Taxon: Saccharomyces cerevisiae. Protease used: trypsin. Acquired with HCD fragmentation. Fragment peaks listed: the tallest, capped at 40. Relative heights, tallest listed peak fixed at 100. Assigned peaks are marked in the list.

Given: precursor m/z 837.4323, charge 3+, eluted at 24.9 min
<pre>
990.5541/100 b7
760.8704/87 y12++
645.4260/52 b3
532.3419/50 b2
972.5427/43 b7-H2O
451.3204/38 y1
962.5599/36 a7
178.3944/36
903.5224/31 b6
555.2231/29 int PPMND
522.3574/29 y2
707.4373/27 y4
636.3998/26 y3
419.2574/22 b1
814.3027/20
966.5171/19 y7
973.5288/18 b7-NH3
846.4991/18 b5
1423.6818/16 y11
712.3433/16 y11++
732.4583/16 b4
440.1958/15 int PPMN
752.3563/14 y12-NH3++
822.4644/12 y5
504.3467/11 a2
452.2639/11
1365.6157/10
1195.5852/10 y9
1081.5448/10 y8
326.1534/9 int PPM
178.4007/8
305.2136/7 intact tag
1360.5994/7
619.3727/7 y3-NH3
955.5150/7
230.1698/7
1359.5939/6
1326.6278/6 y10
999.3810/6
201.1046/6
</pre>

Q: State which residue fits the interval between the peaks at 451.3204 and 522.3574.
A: The interval measures 71.0370 and matches alanine (A), residue mass 71.0371.

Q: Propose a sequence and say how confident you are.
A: (+304.21)-NLLSNGSPPMNDGSDANAK(+304.21) (99%)